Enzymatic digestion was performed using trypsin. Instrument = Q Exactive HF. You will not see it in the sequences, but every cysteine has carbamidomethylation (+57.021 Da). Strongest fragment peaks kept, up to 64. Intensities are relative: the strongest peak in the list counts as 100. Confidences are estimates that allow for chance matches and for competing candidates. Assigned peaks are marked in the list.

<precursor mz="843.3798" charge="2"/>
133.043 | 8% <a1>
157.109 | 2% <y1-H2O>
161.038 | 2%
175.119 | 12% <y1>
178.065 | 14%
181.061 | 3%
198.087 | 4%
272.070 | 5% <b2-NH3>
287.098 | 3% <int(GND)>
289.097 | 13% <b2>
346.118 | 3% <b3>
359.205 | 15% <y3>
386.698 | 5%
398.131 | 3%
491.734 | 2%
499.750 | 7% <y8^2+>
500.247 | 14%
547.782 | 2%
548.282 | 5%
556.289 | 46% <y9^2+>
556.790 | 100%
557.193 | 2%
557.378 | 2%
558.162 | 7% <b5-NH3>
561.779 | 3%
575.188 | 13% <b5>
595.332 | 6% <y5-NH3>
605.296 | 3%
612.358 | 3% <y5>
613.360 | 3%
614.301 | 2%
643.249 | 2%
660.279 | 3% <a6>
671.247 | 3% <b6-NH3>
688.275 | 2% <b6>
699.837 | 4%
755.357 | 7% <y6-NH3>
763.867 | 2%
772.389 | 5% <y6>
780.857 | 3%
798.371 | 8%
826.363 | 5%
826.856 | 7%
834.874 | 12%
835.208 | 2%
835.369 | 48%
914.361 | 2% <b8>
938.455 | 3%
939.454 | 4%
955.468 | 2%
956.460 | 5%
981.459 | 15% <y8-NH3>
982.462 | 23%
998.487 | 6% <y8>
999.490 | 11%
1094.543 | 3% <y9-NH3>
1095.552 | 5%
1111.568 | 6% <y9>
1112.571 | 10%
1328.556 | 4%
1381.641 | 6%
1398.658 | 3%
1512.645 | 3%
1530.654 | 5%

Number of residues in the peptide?
The peptide has 14 residues.

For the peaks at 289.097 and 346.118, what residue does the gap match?
A residue mass of 57.021, that of glycine (G), matches the observed gap of 57.021.

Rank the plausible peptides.
CQGNDLPECPRPSR
Match confidence: almost certain, 99%

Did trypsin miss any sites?
It has none.

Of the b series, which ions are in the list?
b2, b3, b5, b6 and b8.

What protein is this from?
Greglin (A0A1B1MRN4, Locusta migratoria), residues 124 to 137.